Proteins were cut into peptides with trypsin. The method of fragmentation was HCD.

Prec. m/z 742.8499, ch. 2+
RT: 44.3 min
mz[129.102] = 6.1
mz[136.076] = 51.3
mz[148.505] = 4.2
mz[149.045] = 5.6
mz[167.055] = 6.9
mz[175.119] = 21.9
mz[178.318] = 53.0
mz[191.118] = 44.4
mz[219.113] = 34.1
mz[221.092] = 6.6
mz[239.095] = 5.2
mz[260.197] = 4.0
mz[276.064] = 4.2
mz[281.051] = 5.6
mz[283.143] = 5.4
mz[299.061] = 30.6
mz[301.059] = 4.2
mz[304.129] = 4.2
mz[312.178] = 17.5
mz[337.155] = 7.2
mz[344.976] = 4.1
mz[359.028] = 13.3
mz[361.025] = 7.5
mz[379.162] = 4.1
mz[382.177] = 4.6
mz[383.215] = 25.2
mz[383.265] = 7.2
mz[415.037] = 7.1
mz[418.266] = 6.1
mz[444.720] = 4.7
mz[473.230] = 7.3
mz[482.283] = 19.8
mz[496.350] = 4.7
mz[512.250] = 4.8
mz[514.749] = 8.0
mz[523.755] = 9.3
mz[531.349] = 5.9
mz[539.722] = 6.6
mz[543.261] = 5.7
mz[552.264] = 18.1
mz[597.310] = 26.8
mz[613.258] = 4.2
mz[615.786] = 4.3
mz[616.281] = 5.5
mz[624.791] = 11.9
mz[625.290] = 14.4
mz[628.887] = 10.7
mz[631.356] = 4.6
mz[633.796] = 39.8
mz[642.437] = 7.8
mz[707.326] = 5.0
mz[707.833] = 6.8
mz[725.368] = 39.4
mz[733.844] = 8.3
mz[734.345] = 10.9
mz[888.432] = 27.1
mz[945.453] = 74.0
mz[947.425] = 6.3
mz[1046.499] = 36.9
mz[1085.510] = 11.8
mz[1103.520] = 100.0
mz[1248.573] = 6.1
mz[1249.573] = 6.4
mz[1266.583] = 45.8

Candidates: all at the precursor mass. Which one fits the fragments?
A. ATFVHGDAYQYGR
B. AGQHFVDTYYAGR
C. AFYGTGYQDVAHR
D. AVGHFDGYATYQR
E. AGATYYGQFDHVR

C, which is AFYGTGYQDVAHR. Match counts for b and y ions: 2 for A, 2 for B, 19 for C, 2 for D and 2 for E.

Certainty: confident
Fragment annotation: {"y10": 1103.52, "y8": 945.45, "Y immonium": 136.08, "y11": 1266.58, "a2": 191.12, "y11 2+": 633.80, "y6": 725.37, "y9": 1046.50, "b2": 219.11, "y7": 888.43, "y5": 597.31, "y3": 383.22, "y1": 175.12, "y4": 482.28, "y10 2+": 552.26, "y2": 312.18, "y11-H2O 2+ M+1": 625.29, "y11-H2O 2+": 624.79, "y10-H2O": 1085.51, "precursor-H2O 2+ M+1": 734.35, "y9 2+": 523.76, "precursor-H2O 2+": 733.84, "y9-H2O 2+": 514.75, "y8 2+": 473.23, "y12 2+ M+1": 707.83, "int(YG)": 221.09, "y11-H2O M+1": 1249.57, "y11-H2O": 1248.57, "y10-H2O 2+": 543.26, "y12 2+": 707.33, "y7 2+": 444.72, "b3": 382.18, "int(YGTG)": 379.16}